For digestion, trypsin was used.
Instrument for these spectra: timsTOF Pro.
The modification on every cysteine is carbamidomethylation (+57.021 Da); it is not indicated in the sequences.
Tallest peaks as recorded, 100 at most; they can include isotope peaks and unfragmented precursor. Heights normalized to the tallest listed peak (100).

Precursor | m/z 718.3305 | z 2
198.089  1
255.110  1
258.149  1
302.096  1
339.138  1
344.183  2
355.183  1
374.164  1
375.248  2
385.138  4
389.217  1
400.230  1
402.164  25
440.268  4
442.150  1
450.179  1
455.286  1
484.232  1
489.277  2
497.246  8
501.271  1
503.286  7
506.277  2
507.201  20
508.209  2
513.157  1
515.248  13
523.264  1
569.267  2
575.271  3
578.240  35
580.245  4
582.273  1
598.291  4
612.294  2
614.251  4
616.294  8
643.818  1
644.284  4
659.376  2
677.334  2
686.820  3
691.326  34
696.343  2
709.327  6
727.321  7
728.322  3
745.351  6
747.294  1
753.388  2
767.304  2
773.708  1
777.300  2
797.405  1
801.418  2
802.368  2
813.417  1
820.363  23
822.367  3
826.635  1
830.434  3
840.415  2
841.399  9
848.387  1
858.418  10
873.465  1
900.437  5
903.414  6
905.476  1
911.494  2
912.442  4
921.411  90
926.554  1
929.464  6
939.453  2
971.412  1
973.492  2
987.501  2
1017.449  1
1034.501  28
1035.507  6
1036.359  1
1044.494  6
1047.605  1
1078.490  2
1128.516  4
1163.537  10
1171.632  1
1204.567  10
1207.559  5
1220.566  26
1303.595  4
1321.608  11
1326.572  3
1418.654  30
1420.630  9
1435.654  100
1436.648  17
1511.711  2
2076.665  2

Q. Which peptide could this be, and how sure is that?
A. NTGEITELAGCDR
Confidence: 0.99

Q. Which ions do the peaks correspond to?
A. 1435.654 prec; 921.411 y_8; 578.240 y_5; 691.326 y_6; 1034.501 y_9; 1220.566 y_11; 402.164 b_4; 820.363 y_7; 507.201 y_4; 1436.648 prec isotope; 515.248 b_5; 1321.608 y_12; 858.418 b_8; 1163.537 y_10; 841.399 b_8-NH3; 616.294 b_6; 497.246 b_5-H2O; 727.321 b_7-H2O; 709.327 prec-H2O^2+; 929.464 b_9; 903.414 y_8-H2O; 1035.507 y_9 isotope; 745.351 b_7; 598.291 b_6-H2O; 912.442 b_9-NH3; 385.138 b_4-NH3; 1128.516 b_11-H2O; 1303.595 y_12-H2O; 830.434 a_8; 728.322 b_7-H2O isotope; 840.415 b_8-H2O; 508.209 y_4 isotope; 344.183 int(EIT); 802.368 y_7-H2O; 450.179 y_3; 198.089 b_2-H2O; 582.273 y_10^2+; 255.110 b_3-H2O

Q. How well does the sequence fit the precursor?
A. m/z (calc) = 718.3277; error = +3.9 ppm.

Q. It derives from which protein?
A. Transaldolase (AM587_10015854, W2LGM5), residues 241 to 253; it is shared, with other genes numbering 1.

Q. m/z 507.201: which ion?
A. Ion: y_4. m/z: 507.201. Corresponds to the last 4 residues (GCDR), charge 1+.

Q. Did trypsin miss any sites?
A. No.